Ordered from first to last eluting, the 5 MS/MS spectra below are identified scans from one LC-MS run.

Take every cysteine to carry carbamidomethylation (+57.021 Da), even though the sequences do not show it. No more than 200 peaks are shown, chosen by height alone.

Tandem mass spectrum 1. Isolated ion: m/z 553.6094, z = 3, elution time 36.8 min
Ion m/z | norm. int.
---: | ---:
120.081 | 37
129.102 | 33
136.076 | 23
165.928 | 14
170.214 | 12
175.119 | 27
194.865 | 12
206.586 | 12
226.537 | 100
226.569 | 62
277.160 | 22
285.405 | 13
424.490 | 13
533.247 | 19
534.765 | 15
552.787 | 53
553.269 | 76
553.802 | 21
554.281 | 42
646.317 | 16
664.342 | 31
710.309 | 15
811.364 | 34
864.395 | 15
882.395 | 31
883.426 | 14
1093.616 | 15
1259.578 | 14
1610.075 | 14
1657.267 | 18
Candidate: HAASPSLLATYNEER
Estimated confidence: very likely, 90%
Also possible: none
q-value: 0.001
Precursor neutral mass: 1657.806 Da
Residues the ladder does not order: H1-L7, Y11-E14
Ions assigned: 136.076 -> Y immonium, 175.119 -> y1, 533.247 -> b6-H2O, 664.342 -> b7, 710.309 -> y5, 811.364 -> y6, 882.395 -> y7

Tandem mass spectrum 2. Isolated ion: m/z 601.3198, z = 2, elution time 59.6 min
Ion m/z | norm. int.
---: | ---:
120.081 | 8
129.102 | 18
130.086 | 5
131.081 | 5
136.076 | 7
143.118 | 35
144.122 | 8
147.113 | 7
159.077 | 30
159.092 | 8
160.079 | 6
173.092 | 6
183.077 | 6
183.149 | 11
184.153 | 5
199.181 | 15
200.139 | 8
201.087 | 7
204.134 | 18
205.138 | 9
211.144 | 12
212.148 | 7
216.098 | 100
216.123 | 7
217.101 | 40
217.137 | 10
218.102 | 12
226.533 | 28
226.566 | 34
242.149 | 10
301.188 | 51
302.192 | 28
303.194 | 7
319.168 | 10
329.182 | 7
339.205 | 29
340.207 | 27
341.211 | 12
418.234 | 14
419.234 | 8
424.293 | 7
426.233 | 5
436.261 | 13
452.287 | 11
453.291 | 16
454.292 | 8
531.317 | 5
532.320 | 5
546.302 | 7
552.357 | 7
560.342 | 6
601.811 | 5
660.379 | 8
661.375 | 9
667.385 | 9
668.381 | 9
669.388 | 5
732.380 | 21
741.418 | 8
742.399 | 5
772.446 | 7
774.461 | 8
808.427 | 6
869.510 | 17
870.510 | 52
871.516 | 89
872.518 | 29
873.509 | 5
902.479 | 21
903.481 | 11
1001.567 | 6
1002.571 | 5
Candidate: EAVGLWQVGSR
Estimated confidence: very likely, 90%
Also possible: none
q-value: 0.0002
Precursor neutral mass: 1200.625 Da
Residues the ladder does not order: E1-A2, G4-L5, G9-R11
Ions assigned: 159.092 -> W immonium, 173.092 -> a2, 183.077 -> b2-H2O, 201.087 -> b2, 319.168 -> y3, 418.234 -> y4, 419.234 -> y4 iso1, 546.302 -> y5, 732.380 -> y6, 902.479 -> y8, 903.481 -> y8 iso1, 1001.567 -> y9, 1002.571 -> y9 iso1

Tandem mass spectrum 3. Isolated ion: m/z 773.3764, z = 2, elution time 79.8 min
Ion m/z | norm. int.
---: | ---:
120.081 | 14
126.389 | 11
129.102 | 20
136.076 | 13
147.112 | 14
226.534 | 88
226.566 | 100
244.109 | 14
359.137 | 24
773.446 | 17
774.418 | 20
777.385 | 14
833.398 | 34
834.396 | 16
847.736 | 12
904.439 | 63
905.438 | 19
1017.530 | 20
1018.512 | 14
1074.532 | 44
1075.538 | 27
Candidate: GWDIGIAGMQVGGER
Estimated confidence: very likely, 90%
Also possible: none
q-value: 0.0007
Precursor neutral mass: 1544.738 Da
Residues the ladder does not order: G1-W2, G8-R15
Ions assigned: 244.109 -> b2, 359.137 -> b3, 833.398 -> y8, 834.396 -> y8 iso1, 904.439 -> y9, 905.438 -> y9 iso1, 1017.530 -> y10, 1074.532 -> y11, 1075.538 -> y11 iso1

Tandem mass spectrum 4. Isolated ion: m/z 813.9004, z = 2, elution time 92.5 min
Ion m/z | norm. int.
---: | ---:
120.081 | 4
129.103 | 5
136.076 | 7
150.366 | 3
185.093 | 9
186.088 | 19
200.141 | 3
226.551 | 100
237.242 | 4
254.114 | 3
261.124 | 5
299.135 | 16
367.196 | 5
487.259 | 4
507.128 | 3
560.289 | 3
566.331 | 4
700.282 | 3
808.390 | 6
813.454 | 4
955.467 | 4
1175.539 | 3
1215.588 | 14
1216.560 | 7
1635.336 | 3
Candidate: [+42.0106]-AANIPYFTFNNGQK
Estimated confidence: very likely, 90%
Also possible: none
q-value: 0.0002
Precursor neutral mass: 1625.786 Da
Residues the ladder does not order: A1-A2, P5-Y6, T8-F9, N10-K14
Ions assigned: 120.081 -> F immonium, 129.103 -> y1-H2O, 136.076 -> Y immonium, 185.093 -> b2, 299.135 -> b3, 560.289 -> y5, 808.390 -> y7, 955.467 -> y8, 1215.588 -> y10

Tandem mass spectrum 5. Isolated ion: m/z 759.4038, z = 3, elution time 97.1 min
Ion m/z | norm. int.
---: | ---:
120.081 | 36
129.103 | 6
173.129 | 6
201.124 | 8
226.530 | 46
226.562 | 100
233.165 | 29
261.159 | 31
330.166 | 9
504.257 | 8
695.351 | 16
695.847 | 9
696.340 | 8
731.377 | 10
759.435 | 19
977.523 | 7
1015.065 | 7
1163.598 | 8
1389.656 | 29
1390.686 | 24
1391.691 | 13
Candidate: LFALSLELPEDAFVNIHGYK
Estimated confidence: very likely, 90%
Also possible: none
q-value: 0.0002
Precursor neutral mass: 2275.190 Da
Residues the ladder does not order: L1-F2, A3-L8, P9-E10, D11-A12, F13-V14, N15-I16, H17-K20
Ions assigned: 120.081 -> F immonium, 129.103 -> y1-H2O, 173.129 -> int LS-CO, 201.124 -> int LS, 233.165 -> a2, 261.159 -> b2, 330.166 -> int SLE, 504.257 -> y4, 695.351 -> y12^2, 695.847 -> y12^2 iso1, 731.377 -> y6, 977.523 -> y8, 1163.598 -> y10, 1389.656 -> y12

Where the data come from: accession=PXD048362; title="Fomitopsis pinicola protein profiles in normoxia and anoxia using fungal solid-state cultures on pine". The sample was taken from Fomitopsis pinicola. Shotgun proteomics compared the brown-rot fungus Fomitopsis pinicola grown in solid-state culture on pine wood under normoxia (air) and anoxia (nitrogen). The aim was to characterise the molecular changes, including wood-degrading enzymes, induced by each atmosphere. Digest: trypsin. Instrument = Orbitrap Exploris 480.